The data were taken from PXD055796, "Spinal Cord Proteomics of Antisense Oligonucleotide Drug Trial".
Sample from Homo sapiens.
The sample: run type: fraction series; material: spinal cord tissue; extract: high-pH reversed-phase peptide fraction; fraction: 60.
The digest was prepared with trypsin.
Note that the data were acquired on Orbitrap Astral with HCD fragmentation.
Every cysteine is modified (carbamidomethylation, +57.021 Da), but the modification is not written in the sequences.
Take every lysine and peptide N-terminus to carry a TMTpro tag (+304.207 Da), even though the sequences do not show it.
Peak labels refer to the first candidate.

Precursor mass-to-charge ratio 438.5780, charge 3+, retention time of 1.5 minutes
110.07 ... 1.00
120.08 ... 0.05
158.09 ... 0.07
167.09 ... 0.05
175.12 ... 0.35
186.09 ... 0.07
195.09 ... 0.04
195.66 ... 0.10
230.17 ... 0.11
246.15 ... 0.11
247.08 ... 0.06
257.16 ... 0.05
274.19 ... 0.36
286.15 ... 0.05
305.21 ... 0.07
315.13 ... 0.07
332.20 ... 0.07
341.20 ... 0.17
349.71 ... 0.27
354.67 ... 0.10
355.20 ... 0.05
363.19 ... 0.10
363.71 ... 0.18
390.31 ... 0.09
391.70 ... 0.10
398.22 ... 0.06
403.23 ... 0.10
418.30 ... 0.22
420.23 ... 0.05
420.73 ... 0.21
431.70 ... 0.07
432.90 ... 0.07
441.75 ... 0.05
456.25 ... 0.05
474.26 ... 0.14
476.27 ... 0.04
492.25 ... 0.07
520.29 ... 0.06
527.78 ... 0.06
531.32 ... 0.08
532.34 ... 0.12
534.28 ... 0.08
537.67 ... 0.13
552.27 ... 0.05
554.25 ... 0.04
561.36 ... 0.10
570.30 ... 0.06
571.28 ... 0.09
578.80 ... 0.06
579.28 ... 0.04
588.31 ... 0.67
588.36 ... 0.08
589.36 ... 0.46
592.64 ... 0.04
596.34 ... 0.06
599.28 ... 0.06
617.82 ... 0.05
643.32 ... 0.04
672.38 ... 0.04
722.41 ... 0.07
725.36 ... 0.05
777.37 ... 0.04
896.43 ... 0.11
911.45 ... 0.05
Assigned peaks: 175.12 [y1] | 274.19 [y2] | 403.23 [y3] | 474.26 [y4] | 588.31 [y5] | 725.36 [y6] | 363.19 [y6++] | 391.70 [y7++] | 896.43 [y8] | 418.30 [b1] | 532.34 [b2] | 589.36 [b3] | 363.71 [b4++] | 420.73 [b5++] | 456.25 [b6++] | 570.30 [b8++] | 158.09 [y1-NH3] | 257.16 [y2-NH3] | 571.28 [y5-NH3] | 286.15 [y5-NH3++] | 354.67 [y6-NH3++] | 355.20 [b4-NH3++] | 390.31 [a1] | 561.36 [a3] | 432.90 [precursor-NH3+++] | 167.09 [internal GH-CO] | 186.09 [internal NA] | 195.09 [internal GH] | 315.13 [internal NAE] | 110.07 [immonium H] | 305.21 [whole tag]
Peptide: INGHNAEVR
Probability: 99%
Modifications: only the fixed ones
Molecular formula: C49[13C]7H93N17[15N]2O17
Protein: Heterogeneous nuclear ribonucleoproteins A2/B1 (HNRNPA2B1, P22626)
Organism: Homo sapiens
Neutral mass: 1312.712 Da
Specificity: one end was not made by the enzyme
Stretches of unproven order: none